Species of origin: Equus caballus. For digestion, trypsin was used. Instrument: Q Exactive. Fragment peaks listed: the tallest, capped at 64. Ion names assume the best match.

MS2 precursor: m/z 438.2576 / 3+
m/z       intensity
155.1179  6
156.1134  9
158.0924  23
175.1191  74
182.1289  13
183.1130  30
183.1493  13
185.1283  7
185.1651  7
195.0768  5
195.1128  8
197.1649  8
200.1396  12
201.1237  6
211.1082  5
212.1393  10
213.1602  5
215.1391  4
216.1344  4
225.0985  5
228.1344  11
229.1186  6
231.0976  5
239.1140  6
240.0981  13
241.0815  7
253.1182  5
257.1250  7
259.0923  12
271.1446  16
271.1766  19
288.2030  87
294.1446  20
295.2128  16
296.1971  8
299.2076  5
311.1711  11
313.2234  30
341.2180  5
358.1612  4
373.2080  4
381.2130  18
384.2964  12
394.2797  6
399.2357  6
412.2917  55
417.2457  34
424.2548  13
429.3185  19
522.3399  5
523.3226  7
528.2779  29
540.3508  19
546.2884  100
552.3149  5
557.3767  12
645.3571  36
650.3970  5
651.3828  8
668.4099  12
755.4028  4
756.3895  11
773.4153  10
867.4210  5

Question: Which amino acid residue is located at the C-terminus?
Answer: It is arginine (R).

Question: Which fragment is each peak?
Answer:
158.0924: y1-NH3
175.1191: y1
182.1289: b2-H2O
183.1130: b2-NH3
185.1283: internal-AL
185.1651: internal-LV-CO
200.1396: b2
201.1237: internal-VE-CO
211.1082: internal-VE-H2O
213.1602: internal-LV
228.1344: internal-VQ
229.1186: internal-VE
231.0976: internal-EE-CO
241.0815: internal-EE-H2O
257.1250: internal-QQ
259.0923: internal-EE
271.1766: y2-NH3
288.2030: y2
295.2128: b3-H2O
296.1971: b3-NH3
313.2234: b3
341.2180: internal-LVQ
358.1612: internal-VEE
384.2964: a4
394.2797: b4-H2O
399.2357: y3-H2O
412.2917: b4
417.2457: y3
522.3399: b5-H2O
523.3226: b5-NH3
528.2779: y4-H2O
540.3508: b5
546.2884: y4
645.3571: y5
650.3970: b6-H2O
651.3828: b6-NH3
668.4099: b6
755.4028: y6-H2O
756.3895: y6-NH3
773.4153: y6

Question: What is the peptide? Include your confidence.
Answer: KALVQQVEELR (confident)

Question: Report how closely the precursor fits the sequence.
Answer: The error is -0.1 ppm, given a calculated m/z of 438.2576.

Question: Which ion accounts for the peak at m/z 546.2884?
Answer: m/z 546.2884 represents y4, namely the last 4 residues (EELR), charge 1+.